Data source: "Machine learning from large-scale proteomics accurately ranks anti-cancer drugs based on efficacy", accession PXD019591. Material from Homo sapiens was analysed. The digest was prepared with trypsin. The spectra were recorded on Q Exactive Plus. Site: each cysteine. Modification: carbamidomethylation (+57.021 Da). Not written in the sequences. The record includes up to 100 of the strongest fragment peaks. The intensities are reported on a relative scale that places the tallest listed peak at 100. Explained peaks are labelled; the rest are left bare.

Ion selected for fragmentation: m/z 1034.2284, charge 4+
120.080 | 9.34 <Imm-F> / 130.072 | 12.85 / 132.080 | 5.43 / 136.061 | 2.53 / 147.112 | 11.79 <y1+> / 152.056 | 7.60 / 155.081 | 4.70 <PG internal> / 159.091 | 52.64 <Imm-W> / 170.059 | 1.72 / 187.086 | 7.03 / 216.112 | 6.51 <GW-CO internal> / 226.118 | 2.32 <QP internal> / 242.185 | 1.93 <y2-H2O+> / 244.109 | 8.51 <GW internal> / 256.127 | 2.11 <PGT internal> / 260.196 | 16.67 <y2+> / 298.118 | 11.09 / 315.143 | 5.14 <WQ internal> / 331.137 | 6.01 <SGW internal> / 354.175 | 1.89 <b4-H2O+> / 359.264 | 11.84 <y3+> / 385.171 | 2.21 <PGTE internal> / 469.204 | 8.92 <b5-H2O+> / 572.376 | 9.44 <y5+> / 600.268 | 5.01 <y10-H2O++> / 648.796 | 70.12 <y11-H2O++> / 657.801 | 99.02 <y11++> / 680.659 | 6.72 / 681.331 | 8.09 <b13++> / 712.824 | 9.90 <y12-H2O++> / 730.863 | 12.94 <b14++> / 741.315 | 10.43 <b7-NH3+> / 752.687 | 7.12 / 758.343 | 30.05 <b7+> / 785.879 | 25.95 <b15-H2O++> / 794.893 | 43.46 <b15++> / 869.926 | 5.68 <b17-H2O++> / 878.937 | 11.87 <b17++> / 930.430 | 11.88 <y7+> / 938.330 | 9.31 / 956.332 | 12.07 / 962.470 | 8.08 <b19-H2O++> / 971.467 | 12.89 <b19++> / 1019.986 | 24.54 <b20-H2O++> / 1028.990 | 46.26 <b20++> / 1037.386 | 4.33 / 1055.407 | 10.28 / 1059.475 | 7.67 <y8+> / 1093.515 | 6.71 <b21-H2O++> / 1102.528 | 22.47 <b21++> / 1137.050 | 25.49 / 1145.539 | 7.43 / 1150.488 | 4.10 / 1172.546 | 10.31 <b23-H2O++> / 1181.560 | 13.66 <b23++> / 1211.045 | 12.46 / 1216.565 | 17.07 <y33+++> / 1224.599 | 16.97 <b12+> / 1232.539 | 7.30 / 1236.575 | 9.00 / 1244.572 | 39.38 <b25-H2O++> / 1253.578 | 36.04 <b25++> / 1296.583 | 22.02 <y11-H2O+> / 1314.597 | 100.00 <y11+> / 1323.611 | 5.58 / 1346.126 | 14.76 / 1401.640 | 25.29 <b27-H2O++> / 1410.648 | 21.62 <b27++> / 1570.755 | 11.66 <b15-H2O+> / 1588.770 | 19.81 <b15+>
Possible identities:
1) QATADRDPAGLQHVQPAGQDFSASGWQPGTEY(ph)DNVVLK | 99%
Molecular formula: C176H266N51O63P
Monoisotopic mass: 4132.8916 Da
Explained intensity: 84%
Bond coverage: 19 of 37
Source protein: Docking protein 2 (DOK2, O60496)
Position in protein: 371-408
Protein's organism: Homo sapiens
Measured neutral mass: 4132.884 Da